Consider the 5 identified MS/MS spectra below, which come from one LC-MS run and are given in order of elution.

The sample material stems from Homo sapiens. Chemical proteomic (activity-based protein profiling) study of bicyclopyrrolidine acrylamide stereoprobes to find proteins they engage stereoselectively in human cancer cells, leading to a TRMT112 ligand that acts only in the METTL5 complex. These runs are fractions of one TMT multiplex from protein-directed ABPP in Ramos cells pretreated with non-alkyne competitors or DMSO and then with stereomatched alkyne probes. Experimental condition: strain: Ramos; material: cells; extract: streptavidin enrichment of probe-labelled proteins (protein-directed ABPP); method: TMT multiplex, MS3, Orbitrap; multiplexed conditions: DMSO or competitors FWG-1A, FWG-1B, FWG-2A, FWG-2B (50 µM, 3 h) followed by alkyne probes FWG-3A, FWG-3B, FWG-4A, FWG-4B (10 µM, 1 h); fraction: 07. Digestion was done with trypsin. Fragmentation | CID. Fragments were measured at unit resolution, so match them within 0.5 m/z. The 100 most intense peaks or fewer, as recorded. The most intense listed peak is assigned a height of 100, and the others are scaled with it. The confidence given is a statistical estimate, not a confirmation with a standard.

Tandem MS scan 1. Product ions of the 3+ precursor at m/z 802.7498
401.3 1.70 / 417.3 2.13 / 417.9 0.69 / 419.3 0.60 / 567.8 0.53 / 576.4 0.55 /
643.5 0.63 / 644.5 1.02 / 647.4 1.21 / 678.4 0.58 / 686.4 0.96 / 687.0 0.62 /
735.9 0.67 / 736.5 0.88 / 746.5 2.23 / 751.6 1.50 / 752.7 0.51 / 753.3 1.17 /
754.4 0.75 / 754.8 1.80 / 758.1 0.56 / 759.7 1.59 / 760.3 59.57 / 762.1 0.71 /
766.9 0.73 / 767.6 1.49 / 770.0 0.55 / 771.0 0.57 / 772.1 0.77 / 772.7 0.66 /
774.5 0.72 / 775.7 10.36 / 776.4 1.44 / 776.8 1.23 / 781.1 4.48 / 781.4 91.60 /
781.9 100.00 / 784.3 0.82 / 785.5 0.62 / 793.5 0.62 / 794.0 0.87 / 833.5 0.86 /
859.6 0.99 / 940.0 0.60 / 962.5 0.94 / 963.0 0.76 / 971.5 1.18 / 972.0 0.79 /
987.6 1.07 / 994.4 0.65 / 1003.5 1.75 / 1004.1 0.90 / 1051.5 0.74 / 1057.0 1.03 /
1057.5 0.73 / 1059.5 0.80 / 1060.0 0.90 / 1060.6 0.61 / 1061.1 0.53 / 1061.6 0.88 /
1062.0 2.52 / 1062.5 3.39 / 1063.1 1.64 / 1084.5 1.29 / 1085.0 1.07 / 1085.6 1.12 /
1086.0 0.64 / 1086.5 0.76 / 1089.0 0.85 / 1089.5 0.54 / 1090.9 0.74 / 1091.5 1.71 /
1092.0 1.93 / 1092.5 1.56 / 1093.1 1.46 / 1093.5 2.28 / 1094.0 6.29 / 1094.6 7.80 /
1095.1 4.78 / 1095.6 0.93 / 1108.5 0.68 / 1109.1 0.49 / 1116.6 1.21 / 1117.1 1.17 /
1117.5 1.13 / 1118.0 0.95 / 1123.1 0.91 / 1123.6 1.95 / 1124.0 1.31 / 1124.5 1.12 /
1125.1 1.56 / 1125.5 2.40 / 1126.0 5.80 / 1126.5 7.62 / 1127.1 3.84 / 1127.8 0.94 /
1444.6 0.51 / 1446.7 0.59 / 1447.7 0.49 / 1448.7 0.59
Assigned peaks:
ion	m/z
y(4)++	417.3
y(6)+ +YE	1125.5
b(5)+	746.5
Candidates:
1. [+304.2071]-NGGNVLQM[+15.9949]M[+15.9949]YEK[+304.2071]PER | highly likely

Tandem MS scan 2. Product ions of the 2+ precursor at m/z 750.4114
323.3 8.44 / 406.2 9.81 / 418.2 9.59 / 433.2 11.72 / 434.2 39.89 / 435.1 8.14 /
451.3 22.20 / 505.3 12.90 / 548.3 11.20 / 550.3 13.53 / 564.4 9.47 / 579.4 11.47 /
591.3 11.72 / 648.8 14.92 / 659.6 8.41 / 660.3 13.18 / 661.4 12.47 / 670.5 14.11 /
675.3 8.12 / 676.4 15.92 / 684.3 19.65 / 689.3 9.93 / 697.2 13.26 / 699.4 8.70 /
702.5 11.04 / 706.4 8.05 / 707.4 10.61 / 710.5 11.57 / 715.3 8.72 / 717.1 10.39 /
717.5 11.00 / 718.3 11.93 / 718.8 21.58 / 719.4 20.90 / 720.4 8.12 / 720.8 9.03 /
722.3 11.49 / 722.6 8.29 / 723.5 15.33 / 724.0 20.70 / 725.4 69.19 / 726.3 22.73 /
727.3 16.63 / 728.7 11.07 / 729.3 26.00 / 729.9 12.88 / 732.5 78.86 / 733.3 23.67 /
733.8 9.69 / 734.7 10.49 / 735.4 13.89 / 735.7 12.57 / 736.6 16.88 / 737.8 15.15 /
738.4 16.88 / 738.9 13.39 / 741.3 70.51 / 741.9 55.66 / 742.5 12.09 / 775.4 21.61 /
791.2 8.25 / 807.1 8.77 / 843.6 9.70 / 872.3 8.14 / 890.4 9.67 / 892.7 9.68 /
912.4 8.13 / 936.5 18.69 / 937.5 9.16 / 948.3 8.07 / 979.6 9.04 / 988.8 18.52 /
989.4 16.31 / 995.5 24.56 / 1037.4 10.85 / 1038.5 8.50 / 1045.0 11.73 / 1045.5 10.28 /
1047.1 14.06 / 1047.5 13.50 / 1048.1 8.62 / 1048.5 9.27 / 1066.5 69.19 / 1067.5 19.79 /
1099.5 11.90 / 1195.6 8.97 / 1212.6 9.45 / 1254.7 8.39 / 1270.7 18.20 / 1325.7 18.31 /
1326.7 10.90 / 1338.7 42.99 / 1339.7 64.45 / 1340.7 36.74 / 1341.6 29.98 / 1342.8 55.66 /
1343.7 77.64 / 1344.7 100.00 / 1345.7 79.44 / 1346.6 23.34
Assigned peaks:
ion	m/z
y(4)+	564.4
y(6)+ +PN	775.4
y(8)+ +GY	995.5
y(9)+ +A	1066.5
b(1)+ +[+304.2071]-E	434.2
b(2)+ +A	505.3
b(4)+ +GY	725.4
b(6)+ +PN	936.5
b(7)+ +Y	1099.5
b(8)+ +L	1212.6
b(9)+ +I	1325.7
b(4)-H2O+	707.4
a(1)+	406.2
precursor-H2O++	741.3
b(1)+ M+1	435.1
b(4)+ M+1	726.3
b(6)+ M+1	937.5
y(9)+ M+1	1067.5
b(9)+ M+1	1326.7
Candidates:
1. [+304.2071]-EAGYPNYLIR | almost certain

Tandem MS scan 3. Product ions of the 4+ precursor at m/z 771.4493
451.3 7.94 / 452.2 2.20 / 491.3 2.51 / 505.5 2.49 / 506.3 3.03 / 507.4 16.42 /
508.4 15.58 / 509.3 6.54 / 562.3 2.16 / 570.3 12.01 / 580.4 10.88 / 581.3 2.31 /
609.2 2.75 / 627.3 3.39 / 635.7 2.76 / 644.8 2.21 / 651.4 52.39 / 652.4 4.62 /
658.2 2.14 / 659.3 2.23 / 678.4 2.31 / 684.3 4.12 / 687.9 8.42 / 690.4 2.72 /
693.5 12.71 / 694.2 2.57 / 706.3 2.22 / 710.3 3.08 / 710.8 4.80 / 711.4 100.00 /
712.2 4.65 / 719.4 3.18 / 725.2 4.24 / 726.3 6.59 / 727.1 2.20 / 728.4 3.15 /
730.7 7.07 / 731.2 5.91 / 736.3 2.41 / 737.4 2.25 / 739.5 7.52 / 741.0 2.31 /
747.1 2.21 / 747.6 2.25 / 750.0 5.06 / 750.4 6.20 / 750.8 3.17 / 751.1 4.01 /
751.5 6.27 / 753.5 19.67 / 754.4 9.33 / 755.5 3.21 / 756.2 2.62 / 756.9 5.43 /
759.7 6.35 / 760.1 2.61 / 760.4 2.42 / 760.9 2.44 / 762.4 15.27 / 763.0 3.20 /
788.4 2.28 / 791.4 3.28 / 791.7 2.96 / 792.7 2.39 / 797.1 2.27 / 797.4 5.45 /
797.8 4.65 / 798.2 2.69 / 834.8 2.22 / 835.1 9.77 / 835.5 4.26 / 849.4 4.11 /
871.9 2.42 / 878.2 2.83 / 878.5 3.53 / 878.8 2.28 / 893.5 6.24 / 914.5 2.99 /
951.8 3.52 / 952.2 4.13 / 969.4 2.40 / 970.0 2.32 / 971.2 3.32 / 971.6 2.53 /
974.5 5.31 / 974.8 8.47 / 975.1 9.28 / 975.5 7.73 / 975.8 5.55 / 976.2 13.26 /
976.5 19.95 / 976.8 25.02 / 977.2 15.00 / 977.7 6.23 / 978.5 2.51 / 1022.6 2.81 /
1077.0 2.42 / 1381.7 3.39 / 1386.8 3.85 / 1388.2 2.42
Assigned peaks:
ion	m/z
y(1)+ +K[+304.2071]	451.3
y(2)+ +E	580.4
y(3)+ +L	693.5
y(5)+ +SL	893.5
b(9)+++	687.9
b(13)+++	835.1
y(1)+ M+1	452.2
y(2)+ M+1	581.3
Candidates:
1. [+304.2071]-K[+304.2071]LNYEENK[+304.2071]EESLLEK[+304.2071] | highly likely

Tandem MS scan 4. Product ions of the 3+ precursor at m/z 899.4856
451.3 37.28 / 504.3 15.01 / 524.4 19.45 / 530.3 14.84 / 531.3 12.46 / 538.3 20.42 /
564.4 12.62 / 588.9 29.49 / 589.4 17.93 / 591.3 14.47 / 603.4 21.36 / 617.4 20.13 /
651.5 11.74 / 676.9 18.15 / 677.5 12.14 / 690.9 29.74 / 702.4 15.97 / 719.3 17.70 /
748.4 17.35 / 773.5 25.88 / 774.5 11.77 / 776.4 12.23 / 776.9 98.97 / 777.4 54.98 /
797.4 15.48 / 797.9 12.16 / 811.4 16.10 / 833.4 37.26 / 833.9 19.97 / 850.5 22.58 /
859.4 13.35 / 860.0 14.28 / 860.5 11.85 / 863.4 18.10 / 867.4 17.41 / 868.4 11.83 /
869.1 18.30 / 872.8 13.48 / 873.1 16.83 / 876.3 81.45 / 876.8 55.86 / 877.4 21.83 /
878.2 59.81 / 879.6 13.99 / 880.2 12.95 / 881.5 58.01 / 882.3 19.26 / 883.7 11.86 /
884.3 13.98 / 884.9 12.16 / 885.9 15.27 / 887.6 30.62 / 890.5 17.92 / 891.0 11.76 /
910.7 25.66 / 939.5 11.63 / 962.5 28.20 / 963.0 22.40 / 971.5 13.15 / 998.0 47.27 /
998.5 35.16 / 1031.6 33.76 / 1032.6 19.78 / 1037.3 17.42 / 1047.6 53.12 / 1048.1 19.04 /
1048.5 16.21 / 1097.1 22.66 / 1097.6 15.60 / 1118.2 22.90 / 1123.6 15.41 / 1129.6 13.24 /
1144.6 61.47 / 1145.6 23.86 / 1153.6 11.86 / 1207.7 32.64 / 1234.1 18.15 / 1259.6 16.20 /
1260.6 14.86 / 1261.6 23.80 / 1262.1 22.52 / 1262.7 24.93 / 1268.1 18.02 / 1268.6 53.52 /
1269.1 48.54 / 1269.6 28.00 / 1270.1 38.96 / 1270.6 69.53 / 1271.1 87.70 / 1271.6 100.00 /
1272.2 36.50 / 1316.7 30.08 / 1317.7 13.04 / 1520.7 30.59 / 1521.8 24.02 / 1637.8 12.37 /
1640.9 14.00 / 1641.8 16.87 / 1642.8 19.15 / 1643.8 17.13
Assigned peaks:
ion	m/z
y(4)+	504.3
y(5)+ +V	603.4
y(6)+ +V	702.4
y(7)+ +A	773.5
y(9)+ +EE	1031.6
y(10)+ +I	1144.6
y(11)+ +D	1259.6
y(12)+ +G	1316.7
y(14)+ +GF	1520.7
b(3)++ +[+304.2071]-K[+304.2071]YF	524.4
b(4)++ +E	588.9
b(5)++ +G	617.4
b(6)++ +F	690.9
b(8)++ +GD	776.9
b(9)++ +I	833.4
b(11)++ +EE	962.5
b(12)++ +A	998.0
b(14)++ +VV	1097.1
b(15)++ +I	1153.6
b(17)++ +TD	1261.6
b(13)++ or b(3)+	1047.6
y(7)+ M+1	774.5
y(9)+ M+1	1032.6
y(10)+ M+1	1145.6
y(11)+ M+1	1260.6
y(12)+ M+1	1317.7
y(14)+ M+1	1521.8
Candidates:
1. [+304.2071]-K[+304.2071]YFEGFGDIEEAVVITDR | almost certain

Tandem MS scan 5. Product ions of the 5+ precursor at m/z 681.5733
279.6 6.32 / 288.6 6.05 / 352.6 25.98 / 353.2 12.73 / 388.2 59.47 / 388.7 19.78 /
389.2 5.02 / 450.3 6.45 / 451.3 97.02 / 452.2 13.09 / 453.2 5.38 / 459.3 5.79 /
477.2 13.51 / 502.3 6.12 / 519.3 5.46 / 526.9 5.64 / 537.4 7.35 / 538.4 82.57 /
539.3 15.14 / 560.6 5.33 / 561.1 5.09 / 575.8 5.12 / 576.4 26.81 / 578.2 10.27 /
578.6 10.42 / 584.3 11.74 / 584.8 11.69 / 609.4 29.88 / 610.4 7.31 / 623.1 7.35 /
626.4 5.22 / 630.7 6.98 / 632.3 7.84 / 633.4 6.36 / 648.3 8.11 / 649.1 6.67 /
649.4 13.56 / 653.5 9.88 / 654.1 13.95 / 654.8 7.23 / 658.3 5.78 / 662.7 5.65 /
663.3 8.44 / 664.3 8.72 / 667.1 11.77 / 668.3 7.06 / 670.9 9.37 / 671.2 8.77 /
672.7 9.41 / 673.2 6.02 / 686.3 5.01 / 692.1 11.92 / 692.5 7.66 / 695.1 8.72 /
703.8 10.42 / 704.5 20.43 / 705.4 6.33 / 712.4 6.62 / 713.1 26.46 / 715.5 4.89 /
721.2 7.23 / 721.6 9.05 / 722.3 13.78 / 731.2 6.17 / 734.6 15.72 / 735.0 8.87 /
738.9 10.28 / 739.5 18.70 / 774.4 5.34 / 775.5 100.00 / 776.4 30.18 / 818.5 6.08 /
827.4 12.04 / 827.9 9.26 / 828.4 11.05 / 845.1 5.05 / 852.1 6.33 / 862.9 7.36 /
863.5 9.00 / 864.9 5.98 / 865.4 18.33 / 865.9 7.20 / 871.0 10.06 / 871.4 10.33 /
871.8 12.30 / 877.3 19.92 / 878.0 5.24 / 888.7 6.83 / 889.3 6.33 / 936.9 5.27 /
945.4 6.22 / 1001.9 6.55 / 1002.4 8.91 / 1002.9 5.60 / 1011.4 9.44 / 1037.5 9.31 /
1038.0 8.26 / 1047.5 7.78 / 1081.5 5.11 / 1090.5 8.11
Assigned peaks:
ion	m/z
y(1)+ +K[+304.2071]	451.3
y(2)+ +S	538.4
y(3)+ +A	609.4
y(4)+ +L	722.3
y(14)++	863.5
b(2)+ +[+304.2071]-AT	477.2
b(3)+ +V	576.4
b(4)+ +Q	704.5
b(5)+ +A	775.5
b(5)++	388.2
b(2)-H2O+	459.3
y(1)+ M+1	452.2
y(2)+ M+1	539.3
y(3)+ M+1	610.4
b(5)+ M+1	776.4
Candidates:
1. [+304.2071]-ATVQAPGPPGLLDGTADDATTVDTLLASK[+304.2071] | almost certain